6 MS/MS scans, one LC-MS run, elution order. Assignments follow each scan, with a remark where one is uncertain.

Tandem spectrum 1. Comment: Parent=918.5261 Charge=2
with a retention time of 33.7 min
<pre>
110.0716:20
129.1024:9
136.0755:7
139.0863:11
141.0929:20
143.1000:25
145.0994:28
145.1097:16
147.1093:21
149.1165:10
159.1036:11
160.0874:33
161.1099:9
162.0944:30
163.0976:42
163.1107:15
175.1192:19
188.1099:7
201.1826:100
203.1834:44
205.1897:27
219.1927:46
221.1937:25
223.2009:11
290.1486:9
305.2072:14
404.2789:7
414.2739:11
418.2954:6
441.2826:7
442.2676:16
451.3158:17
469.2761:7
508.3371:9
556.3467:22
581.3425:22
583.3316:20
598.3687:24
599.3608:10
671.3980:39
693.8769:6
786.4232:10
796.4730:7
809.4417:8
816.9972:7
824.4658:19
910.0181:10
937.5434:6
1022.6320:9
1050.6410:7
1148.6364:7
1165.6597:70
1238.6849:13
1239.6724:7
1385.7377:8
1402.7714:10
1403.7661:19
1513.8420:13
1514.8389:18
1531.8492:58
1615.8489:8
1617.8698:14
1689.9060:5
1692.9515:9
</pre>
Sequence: [iTRAQ8plex]-HRPELIDYGK[iTRAQ8plex] - 0.99
Precursor mass error: -7.5 ppm
Matched intensity: 29%
Backbone bonds with an ion: 8 of 9
Fragment ions: 451.3158 is y1, 508.3371 is y2, 671.3980 is y3, 786.4232 is y4, 1238.6849 is y8, 442.2676 is b1, 598.3687 is b2, 824.4658 is b4, 937.5434 is b5, 469.2761 is b5++, 1165.6597 is b7, 583.3316 is b7++, 1385.7377 is b9, 581.3425 is b2-NH3, 1148.6364 is b7-NH3, 414.2739 is a1, 796.4730 is a4, 910.0181 is prec-NH3++, 110.0716 is Imm-H, 136.0755 is Imm-Y

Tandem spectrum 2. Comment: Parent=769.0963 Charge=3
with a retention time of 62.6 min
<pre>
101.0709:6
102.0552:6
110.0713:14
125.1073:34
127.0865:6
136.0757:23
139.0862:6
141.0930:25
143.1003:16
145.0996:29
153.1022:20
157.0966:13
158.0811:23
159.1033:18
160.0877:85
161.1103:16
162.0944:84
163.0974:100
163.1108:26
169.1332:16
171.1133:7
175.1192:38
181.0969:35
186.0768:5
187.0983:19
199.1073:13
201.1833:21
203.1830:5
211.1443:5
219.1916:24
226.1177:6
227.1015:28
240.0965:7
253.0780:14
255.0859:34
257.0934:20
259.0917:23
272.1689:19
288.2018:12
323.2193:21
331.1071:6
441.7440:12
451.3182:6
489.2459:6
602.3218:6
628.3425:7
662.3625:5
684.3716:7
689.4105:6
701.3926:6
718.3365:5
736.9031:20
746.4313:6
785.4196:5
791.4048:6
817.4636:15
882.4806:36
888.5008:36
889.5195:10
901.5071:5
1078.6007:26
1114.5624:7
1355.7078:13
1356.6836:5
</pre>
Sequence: [iTRAQ8plex]-GIVN[Deamidated]GAAPELPVPTGGPAVGAR - 0.85; another sequence or form - 0.15
Precursor mass error: -3.2 ppm
Matched intensity: 16%
Backbone bonds with an ion: 9 of 21
Fragment ions: 175.1192 is y1, 684.3716 is y8, 785.4196 is y9, 882.4806 is y10, 441.7440 is y10++, 1078.6007 is y12, 689.4105 is b4, 746.4313 is b5, 817.4636 is b6, 888.5008 is b7, 102.0552 is Imm-E

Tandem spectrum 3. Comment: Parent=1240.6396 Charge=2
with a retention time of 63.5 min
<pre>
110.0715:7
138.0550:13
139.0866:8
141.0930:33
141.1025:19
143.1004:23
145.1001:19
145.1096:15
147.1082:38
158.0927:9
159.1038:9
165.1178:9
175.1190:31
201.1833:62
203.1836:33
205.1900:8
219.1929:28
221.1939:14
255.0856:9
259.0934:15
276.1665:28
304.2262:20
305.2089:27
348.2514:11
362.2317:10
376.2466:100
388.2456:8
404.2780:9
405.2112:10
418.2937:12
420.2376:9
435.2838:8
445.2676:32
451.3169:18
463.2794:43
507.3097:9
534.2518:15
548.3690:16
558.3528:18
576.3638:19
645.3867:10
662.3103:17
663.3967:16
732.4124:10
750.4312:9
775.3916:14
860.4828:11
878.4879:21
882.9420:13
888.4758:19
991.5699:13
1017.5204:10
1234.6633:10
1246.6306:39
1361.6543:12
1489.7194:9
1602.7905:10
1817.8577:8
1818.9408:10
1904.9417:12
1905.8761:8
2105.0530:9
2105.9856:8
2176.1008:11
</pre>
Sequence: [iTRAQ8plex]-ASLSSQLQDTQELLQEETR - 0.99
Precursor mass error: -2.5 ppm
Matched intensity: 55%
Backbone bonds with an ion: 17 of 18
Fragment ions: 175.1190 is y1, 276.1665 is y2, 405.2112 is y3, 534.2518 is y4, 662.3103 is y5, 775.3916 is y6, 888.4758 is y7, 1017.5204 is y8, 1246.6306 is y10, 1361.6543 is y11, 1489.7194 is y12, 1602.7905 is y13, 1817.8577 is y15, 1904.9417 is y16, 2105.0530 is y18, 376.2466 is b1, 463.2794 is b2, 576.3638 is b3, 663.3967 is b4, 750.4312 is b5, 878.4879 is b6, 991.5699 is b7, 1234.6633 is b9, 1818.9408 is b14, 158.0927 is y1-NH3, 445.2676 is b2-H2O, 558.3528 is b3-H2O, 645.3867 is b4-H2O, 732.4124 is b5-H2O, 860.4828 is b6-H2O, 348.2514 is a1, 435.2838 is a2, 548.3690 is a3, 259.0934 is internal-EE

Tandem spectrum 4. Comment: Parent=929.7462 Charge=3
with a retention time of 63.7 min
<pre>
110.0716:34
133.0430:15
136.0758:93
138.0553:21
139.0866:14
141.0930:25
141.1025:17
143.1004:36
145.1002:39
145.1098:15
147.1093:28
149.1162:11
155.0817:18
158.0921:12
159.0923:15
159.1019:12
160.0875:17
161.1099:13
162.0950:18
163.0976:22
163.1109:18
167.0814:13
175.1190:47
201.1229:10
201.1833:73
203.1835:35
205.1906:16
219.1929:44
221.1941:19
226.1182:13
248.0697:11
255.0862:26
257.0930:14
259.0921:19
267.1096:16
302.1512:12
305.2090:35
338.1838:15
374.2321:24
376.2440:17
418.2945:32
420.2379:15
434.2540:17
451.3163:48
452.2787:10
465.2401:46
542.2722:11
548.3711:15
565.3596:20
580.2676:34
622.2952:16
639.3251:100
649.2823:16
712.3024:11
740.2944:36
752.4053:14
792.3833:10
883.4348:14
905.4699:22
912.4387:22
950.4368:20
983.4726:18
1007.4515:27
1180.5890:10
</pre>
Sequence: [iTRAQ8plex]-C[Carbamidomethyl]DC[Carbamidomethyl]PLGYSGLSC[Carbamidomethyl]EAC[Carbamidomethyl]LPGFYR via the M+1 peak - 0.99
Matched intensity: 38%
Backbone bonds with an ion: 12 of 20
Fragment ions: 175.1190 is y1, 338.1838 is y2, 542.2722 is y4, 639.3251 is y5, 752.4053 is y6, 912.4387 is y7, 983.4726 is y8, 465.2401 is b1, 580.2676 is b2, 740.2944 is b3, 950.4368 is b5, 1007.4515 is b6, 158.0921 is y1-NH3, 622.2952 is y5-NH3, 712.3024 is a3, 302.1512 is internal-PGF, 133.0430 is Imm-C(cam), 136.0758 is Imm-Y, 305.2090 is intact tag

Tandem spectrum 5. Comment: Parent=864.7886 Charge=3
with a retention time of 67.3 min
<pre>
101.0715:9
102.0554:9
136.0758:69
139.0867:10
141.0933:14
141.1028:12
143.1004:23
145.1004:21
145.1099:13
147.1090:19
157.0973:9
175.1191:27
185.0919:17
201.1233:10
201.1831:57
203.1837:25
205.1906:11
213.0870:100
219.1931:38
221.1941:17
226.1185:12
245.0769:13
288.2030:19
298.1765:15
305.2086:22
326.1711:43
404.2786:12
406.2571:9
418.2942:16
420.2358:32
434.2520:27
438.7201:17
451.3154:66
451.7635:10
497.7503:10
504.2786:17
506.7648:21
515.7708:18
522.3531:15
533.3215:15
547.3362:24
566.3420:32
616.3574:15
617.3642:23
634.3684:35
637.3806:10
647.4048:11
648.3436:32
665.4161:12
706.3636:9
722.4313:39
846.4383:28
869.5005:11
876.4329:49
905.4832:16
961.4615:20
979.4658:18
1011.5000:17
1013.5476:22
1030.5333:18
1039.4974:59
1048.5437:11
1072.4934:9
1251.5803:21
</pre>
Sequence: [iTRAQ8plex]-DLDGNGYPDLIVGSFGVDK[iTRAQ8plex] via the M+3 peak - 0.99
Matched intensity: 38%
Backbone bonds with an ion: 12 of 18
Fragment ions: 451.3154 is y1, 566.3420 is y2, 665.4161 is y3, 722.4313 is y4, 869.5005 is y5, 1013.5476 is y7, 420.2358 is b1, 533.3215 is b2, 648.3436 is b3, 876.4329 is b6, 1039.4974 is b7, 1251.5803 is b9, 647.4048 is y3-H2O, 1011.5000 is a7, 326.1711 is internal-PDL, 136.0758 is Imm-Y, 305.2086 is intact tag

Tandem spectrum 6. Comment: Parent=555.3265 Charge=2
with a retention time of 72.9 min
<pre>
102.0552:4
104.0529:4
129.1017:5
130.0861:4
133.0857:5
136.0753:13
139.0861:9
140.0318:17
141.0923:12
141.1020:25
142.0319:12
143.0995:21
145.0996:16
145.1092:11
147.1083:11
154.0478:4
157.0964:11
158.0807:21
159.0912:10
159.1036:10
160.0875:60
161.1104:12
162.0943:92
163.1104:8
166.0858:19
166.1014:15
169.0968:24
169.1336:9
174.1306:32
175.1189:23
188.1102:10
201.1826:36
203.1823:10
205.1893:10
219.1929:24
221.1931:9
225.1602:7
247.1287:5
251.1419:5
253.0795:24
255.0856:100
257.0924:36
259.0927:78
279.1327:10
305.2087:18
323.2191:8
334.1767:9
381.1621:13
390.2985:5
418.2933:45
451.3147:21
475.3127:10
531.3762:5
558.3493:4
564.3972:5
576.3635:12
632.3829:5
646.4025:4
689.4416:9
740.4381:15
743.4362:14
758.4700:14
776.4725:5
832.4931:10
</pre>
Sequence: [iTRAQ8plex]-LGTLSPAF - 0.70; another sequence or form - 0.30
Fragment ions: 166.0858 is y1, 334.1767 is y3, 418.2933 is b1, 475.3127 is b2, 576.3635 is b3, 689.4416 is b4, 776.4725 is b5, 558.3493 is b3-H2O, 758.4700 is b5-H2O, 390.2985 is a1, 305.2087 is intact tag

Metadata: The sample analysed here came from Homo sapiens. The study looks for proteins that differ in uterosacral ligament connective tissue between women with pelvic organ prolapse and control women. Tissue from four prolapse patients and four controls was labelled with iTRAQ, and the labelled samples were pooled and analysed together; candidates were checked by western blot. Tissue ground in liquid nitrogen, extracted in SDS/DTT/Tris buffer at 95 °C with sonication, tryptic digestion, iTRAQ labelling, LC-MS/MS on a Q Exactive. Experimental condition: material: uterosacral ligament connective tissue. Digestion: trypsin. Acquired on Q Exactive.